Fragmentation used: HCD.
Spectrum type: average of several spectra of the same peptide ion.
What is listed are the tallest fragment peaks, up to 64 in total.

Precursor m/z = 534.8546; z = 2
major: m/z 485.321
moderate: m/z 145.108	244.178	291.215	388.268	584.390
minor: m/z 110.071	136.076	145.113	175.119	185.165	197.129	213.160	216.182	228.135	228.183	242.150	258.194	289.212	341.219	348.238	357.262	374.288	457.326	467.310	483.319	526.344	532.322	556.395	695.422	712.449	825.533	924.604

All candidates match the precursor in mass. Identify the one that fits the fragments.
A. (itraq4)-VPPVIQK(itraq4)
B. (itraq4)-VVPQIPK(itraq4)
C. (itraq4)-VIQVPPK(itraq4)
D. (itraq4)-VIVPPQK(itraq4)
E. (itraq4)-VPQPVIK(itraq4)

Option C: (itraq4)-VIQVPPK(itraq4).

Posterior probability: 0.99
Fragment matches: whole tag (145.11) | VP internal (197.13) | a1 (216.18) | QV internal (228.14) | IQ internal (242.15) | b1 (244.18) | y1 (291.22) | IQV internal (341.22) | b2 (357.26) | y2 (388.27) | a3 (457.33) | b3-H2O (467.31) | b3 (485.32) | prec-NH3^2+ (526.34) | a4 (556.40) | b4 (584.39) | y5-NH3 (695.42) | y5 (712.45) | y6 (825.53)